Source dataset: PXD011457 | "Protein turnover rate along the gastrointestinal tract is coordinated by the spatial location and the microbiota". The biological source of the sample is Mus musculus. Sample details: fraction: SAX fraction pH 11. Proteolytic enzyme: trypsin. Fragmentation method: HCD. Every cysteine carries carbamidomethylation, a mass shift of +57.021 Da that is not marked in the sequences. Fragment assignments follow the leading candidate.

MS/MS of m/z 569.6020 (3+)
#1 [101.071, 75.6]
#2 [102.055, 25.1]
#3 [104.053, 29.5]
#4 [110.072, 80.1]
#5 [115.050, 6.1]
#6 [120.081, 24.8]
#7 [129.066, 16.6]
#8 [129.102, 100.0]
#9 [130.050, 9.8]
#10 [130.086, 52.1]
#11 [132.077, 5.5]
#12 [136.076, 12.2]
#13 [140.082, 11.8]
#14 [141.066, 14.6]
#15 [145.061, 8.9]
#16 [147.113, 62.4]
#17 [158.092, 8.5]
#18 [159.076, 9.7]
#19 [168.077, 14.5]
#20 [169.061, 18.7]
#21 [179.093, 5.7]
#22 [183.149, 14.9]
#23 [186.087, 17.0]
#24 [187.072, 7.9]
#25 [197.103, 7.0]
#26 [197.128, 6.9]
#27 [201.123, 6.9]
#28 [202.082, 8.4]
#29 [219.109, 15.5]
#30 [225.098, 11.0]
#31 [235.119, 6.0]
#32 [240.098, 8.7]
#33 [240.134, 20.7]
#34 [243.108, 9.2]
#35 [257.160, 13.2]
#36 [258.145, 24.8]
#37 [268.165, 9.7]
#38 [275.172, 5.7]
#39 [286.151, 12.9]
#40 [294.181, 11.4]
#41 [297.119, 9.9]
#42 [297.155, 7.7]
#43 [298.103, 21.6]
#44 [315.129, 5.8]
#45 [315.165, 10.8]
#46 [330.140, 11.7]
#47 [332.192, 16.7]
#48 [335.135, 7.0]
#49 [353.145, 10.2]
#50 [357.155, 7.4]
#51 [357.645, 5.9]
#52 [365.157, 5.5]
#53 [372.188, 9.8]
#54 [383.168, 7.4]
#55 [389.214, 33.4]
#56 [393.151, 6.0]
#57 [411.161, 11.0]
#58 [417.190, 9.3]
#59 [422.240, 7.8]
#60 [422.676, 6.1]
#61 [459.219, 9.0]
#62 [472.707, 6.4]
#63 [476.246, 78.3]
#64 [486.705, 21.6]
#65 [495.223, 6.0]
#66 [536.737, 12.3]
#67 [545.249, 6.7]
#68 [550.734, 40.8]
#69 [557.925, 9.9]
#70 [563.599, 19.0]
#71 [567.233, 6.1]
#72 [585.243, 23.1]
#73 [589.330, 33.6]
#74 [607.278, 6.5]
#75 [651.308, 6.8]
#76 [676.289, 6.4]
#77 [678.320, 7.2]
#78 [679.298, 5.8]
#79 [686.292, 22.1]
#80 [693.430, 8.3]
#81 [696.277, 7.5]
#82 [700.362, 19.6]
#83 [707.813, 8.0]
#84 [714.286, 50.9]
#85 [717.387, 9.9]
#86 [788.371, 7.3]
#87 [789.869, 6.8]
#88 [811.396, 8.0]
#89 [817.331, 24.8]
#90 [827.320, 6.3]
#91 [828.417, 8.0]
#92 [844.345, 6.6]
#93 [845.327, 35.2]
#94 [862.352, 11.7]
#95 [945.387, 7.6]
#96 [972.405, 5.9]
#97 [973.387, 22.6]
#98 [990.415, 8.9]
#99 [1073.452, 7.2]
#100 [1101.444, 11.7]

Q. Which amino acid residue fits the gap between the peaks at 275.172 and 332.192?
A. It works out to 57.020, which fits glycine (G) (residue mass 57.021).

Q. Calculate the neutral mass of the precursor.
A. It is 1705.784 Da, since (m/z − 1.00728) × 3 gives that value.

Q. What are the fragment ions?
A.
147.113: y1 +K
275.172: y2 +Q
332.192: y3 +G
389.214: y4 +G
476.246: y5 +S
589.330: y6 +L
717.387: y7 +Q
789.869: y14++
186.087: b2 +QG
315.129: b3 +E
862.352: b7
990.415: b8 +Q
129.102: y1-H2O
130.086: y1-NH3
257.160: y2-H2O
258.145: y2-NH3
315.165: y3-NH3
372.188: y4-NH3
459.219: y5-NH3
700.362: y7-NH3
828.417: y8-NH3
168.077: b2-H2O
169.061: b2-NH3
297.119: b3-H2O
298.103: b3-NH3
585.243: b5-NH3
714.286: b6-NH3
357.155: b6-H2O++
357.645: b6-NH3++
844.345: b7-H2O
845.327: b7-NH3
422.676: b7-H2O++
972.405: b8-H2O
973.387: b8-NH3
486.705: b8-H2O++
1101.444: b9-NH3
550.734: b9-H2O++
607.278: b10-H2O++
679.298: b12-H2O++
707.813: b13-H2O++
101.071: a1
158.092: a2
563.599: prec-H2O+++
115.050: int GG
145.061: int SG
159.076: int GE-CO
187.072: int GE
201.123: int LS
202.082: int SGG
243.108: int GGQ
286.151: int RE
330.140: int SGGQ
417.190: int EMR
545.249: int REMQ
102.055: immonium E
104.053: immonium M

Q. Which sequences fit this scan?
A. QGEMREMQQLSGGQK, probability 99%